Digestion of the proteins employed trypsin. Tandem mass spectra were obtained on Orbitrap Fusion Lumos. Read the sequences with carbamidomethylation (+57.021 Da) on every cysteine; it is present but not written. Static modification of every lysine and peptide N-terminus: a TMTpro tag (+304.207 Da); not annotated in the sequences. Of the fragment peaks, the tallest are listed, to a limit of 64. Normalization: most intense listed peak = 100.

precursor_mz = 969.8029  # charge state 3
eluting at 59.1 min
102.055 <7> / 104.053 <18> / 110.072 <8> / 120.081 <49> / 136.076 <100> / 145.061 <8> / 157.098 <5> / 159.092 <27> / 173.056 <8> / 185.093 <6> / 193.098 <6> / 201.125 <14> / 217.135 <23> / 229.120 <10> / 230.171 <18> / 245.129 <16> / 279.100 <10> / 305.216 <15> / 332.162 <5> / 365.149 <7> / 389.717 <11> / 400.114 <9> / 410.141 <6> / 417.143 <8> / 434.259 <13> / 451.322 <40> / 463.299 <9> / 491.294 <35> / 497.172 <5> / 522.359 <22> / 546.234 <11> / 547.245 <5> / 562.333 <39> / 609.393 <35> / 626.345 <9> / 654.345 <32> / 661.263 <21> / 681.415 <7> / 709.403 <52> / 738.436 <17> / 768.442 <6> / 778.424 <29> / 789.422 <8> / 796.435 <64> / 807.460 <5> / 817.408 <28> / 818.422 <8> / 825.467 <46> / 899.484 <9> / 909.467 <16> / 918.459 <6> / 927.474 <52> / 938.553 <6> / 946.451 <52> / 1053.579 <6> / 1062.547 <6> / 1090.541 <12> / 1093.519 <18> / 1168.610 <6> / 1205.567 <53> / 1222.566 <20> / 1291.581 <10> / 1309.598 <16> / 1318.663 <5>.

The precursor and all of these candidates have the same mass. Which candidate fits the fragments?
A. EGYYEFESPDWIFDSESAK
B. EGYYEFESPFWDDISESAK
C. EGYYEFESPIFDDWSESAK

B: EGYYEFESPFWDDISESAK. Matches among the b and y ions: 12 for A, 15 for B and 12 for C.

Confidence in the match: high
Explained peaks:
102.055	imm(E)
120.081	imm(F)
136.076	imm(Y)
157.098	internal SP-CO
159.092	imm(W)
185.093	internal SP
201.125	internal IS
217.135	internal PF-CO
229.120	internal DI
245.129	internal PF
305.216	intact tag
332.162	internal SPF
417.143	internal WDD
434.259	b1
451.322	y1
522.359	y2
546.234	internal PFWD
609.393	y3
626.345	a3
654.345	b3
661.263	internal PFWDD
738.436	y4
807.460	y5-H2O
817.408	b4
825.467	y5
918.459	a5
938.553	y6
946.451	b5
1053.579	y7
1093.519	b6
1168.610	y8
1222.566	b7
1291.581	b8-H2O
1309.598	b8